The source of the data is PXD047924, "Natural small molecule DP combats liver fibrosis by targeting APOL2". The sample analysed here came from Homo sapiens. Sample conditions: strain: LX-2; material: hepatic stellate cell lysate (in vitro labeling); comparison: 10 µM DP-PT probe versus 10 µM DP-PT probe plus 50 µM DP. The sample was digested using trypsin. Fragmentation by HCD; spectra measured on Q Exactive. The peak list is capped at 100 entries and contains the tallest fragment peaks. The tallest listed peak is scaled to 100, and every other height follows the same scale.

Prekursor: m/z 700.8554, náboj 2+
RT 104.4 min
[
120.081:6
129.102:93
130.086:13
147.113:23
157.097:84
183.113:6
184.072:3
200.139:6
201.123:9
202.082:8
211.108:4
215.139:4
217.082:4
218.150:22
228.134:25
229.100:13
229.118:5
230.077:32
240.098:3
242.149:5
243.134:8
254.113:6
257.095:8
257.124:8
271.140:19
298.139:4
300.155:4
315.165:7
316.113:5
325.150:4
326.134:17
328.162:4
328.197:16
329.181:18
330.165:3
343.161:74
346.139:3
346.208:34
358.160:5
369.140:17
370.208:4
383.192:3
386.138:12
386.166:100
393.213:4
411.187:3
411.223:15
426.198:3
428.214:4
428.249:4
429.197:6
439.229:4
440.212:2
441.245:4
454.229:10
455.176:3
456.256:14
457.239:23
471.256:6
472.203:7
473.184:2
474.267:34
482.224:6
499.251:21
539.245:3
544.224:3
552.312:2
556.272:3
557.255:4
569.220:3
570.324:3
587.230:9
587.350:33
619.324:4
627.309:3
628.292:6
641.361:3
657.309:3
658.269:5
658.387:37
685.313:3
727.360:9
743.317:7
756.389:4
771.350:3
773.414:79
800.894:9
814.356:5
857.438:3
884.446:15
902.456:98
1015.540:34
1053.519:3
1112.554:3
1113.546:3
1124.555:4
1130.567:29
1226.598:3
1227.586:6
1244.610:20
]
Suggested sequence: [+43.0058]-LNDLEDALQQAK
Probability correct: 85%
PTMs: carbamylation on the N-terminus | Elemental formula: C58H97N17O23 | Monoisotopic mass: 1399.6943 Da | Precursor error: +1.4 ppm | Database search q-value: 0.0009 | Organism: Homo sapiens | Measured neutral mass: 1399.696 Da | Residues whose order the peaks leave open: none
Peak annotations: 129.102: a1+, 130.086: y1-NH3+, 147.113: y1+, 157.097: b1+, 200.139: y2-H2O+, 201.123: y2-NH3+, 202.082: int. ND-CO, 215.139: int. LE-CO, 218.150: y2+, 229.118: int. DL, 230.077: int. ND, 242.149: int. LQ, 243.134: int. LE, 254.113: b2-NH3+, 257.124: int. QQ, 271.140: b2+, 300.155: int. DAL, 316.113: int. EDA, 328.162: int. QQA, 328.197: y3-H2O+, 329.181: y3-NH3+, 343.161: int. NDL, 346.208: y3+, 358.160: int. DLE, 369.140: b3-NH3+, 370.208: int. LQQ, 386.166: b3+, 428.214: int. DALQ, 429.197: int. LEDA, 441.245: int. ALQQ, 456.256: y4-H2O+, 457.239: y4-NH3+, 471.256: a4+, 472.203: int. NDLE, 473.184: int. DLED, 474.267: y4+, 482.224: b4-NH3+, 499.251: b4+, 570.324: y5-NH3+, 587.350: y5+, 628.292: b5+, 641.361: y6-NH3+, 658.387: y6+, 743.317: b6+, 756.389: y7-NH3+, 773.414: y7+, 814.356: b7+, 884.446: y8-H2O+, 902.456: y8+, 1015.540: y9+, 1112.554: y10-H2O+, 1113.546: y10-NH3+, 1130.567: y10+, 1226.598: y11-H2O+, 1227.586: y11-NH3+, 1244.610: y11+